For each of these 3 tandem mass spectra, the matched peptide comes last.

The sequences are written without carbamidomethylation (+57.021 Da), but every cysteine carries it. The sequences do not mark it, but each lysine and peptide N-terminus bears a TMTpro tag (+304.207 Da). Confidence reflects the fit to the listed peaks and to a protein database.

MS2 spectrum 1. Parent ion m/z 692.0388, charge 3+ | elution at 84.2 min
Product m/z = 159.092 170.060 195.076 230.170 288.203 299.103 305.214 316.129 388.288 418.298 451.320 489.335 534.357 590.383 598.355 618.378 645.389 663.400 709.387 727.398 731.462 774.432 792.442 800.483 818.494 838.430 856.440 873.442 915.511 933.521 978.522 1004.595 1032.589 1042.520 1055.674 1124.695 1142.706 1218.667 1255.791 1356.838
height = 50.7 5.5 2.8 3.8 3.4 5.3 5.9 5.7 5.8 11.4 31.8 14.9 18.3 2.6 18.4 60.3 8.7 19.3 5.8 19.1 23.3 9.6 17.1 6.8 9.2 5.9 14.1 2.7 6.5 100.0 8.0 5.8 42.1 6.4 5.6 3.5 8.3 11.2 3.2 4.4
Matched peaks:
159.092,immonium W
305.214,intact tag
316.129,internal WE
418.298,b1
451.320,y1
489.335,b2
534.357,y2-64
590.383,a3
598.355,y2
618.378,b3
663.400,y3-64
709.387,y3-18
727.398,y3
731.462,b4
792.442,y4-64
800.483,b5-18
818.494,b5
838.430,y4-18
856.440,y4
915.511,b6-18
933.521,b6
978.522,y5-64
1004.595,a7
1032.589,b7
1042.520,y5
1218.667,b8
Ranked matches:
#1 LAEISDVWEEM[Oxidation]K | 0.99
Precursor error: -0.2 ppm
Matched intensity: 88%
Bonds covered: 11 of 11
Protein: Spectrin beta chain (Sptbn1, A6JQC5)
Taxon: Rattus norvegicus
Order not fixed by the main ion series: none

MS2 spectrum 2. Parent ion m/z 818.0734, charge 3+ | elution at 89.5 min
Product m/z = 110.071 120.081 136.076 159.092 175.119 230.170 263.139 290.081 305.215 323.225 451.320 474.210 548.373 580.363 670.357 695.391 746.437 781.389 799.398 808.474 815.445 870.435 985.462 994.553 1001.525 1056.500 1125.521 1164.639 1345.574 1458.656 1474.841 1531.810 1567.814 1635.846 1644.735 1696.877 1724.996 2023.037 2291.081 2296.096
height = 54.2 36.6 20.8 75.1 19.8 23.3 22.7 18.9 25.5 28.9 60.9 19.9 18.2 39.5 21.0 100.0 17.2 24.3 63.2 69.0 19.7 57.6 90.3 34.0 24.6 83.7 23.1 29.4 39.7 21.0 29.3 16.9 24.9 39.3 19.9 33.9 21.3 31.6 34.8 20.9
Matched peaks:
120.081,immonium F
159.092,immonium W
290.081,internal CE
305.215,intact tag
451.320,y1
580.363,y2
670.357,b3
695.391,y3
781.389,b4-18
799.398,b4
808.474,y4
870.435,b5
985.462,b6
994.553,y5
1056.500,b7
1345.574,b9
1458.656,b10
1644.735,b11
Ranked matches:
#1 MFSEADACELWIDEK | 0.99
Precursor error: +1.5 ppm
Matched intensity: 60%
Bonds covered: 11 of 14
Protein: Spectrin beta chain (Sptbn1, A6JQC5)
Taxon: Rattus norvegicus
Order not fixed by the main ion series: M1-S3, C8-E9

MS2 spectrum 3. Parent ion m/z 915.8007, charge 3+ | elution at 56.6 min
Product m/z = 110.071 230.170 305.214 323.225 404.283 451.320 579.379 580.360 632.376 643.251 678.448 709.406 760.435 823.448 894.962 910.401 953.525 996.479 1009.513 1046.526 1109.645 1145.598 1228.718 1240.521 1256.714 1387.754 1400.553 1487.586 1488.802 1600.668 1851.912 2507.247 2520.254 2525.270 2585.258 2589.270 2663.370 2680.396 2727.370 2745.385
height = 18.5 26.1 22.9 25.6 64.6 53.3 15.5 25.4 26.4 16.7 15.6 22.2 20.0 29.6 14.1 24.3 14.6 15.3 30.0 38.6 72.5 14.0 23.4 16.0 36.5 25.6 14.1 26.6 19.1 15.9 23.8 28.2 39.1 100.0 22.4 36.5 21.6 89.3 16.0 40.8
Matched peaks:
305.214,intact tag
451.320,y1
580.360,y2
709.406,y3
823.448,y4
1009.513,y6
1109.645,b4
1228.718,a5
1256.714,b5
1387.754,b6
1488.802,b7
1851.912,b10
2745.385,p
Ranked matches:
#1 KQEDFMTTM[Oxidation]DANEEK | 0.99
Precursor error: -0.6 ppm
Matched intensity: 35%
Bonds covered: 10 of 14
Protein: Spectrin beta chain (Sptbn1, A6JQC5)
Taxon: Rattus norvegicus
Order not fixed by the main ion series: K1-D4, T8-M9

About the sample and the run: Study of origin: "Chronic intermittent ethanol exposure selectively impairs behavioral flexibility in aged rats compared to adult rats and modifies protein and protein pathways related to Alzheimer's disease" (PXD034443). The sample analysed here came from Rattus norvegicus. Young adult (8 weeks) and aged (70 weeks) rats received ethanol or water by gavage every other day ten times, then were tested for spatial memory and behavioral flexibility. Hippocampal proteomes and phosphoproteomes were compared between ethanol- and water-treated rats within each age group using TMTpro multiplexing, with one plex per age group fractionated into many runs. Peptides were produced with trypsin as the protease. Mass spectrometer: Q Exactive HF.